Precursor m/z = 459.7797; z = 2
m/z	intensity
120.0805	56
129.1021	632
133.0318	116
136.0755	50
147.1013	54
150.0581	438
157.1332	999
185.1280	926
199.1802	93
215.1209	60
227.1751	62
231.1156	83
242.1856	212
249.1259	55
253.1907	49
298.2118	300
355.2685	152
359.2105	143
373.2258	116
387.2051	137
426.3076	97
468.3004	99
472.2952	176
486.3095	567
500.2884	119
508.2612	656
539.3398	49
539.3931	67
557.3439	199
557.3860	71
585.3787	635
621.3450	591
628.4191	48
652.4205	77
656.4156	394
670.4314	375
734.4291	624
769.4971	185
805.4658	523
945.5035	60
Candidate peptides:
1. LALLKMVM, 99%
Elemental formula: C42H79N9O9S2 | Calculated monoisotopic mass: 917.5442 Da | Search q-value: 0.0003 | Source protein: COP9 signalosome complex subunit 5 (COPS5, Q92905) | Location: 60-67 | Species: Homo sapiens | Observed mass: 917.545 Da | Order taken from the database: none
Matched peaks:
a_2 157.1332
b_2 185.1280
y_4 508.2612
y_6 734.4291
y_5 621.3450
internal LLKM 486.3095
y_7 805.4658
y_1 150.0581
b_6 670.4314
b_3 298.2118
internal LK 242.1856
b_7 769.4971
internal LKMV 472.2952
internal LLK 355.2685
internal KMV 359.2105
internal LKM 373.2258
internal ALLK 426.3076
internal LL-CO 199.1802
y_2-H2O 231.1156
b_6-H2O 652.4205
b_5 539.3931
internal LL 227.1751
y_2 249.1259

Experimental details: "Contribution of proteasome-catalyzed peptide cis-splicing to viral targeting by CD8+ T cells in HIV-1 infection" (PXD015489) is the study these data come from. Sample organism: Homo sapiens. Digestion: none; peptides measured without protease treatment. Note that the instrument was Orbitrap Fusion Lumos.